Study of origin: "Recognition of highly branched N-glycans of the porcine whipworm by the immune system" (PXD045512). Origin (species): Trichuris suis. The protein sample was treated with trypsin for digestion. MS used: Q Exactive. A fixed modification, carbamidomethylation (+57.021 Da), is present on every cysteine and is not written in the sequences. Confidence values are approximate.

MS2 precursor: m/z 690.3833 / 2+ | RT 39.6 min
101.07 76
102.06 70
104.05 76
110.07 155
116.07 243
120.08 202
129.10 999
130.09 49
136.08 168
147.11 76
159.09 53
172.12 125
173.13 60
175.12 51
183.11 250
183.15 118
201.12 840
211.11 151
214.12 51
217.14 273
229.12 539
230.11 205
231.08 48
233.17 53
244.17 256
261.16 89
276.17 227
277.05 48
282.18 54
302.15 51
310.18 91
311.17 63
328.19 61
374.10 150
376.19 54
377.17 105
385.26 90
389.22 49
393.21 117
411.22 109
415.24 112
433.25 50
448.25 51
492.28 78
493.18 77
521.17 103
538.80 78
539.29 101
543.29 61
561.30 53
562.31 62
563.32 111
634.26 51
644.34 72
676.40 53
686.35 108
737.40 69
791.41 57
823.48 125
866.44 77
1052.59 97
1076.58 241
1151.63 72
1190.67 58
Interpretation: EVVTQFLATFKP (firm)
PTMs: none; Theoretical neutral mass: 1378.7497 Da; Precursor mass error: +1.7 ppm; Matched intensity: 40%; Backbone bonds with an ion: 8 of 11; Protein: ATP synthase subunit alpha (M513_06218, A0A085M6R2); Residues: 563-574
Marked peaks:
a2 201.12
b2 229.12
y2 244.17
y1 116.07
immonium F 120.08
b2-H2O 211.11
y7 823.48
y5 563.32
b4-H2O 411.22
b6-H2O 686.35
b5-H2O 539.29
y9 1052.59
b3-H2O 310.18
y4 492.28
immonium Q 101.07
a1 102.06
b3 328.19
y6 676.40
int ATFK 448.25
int FLAT 433.25
int QFL 389.22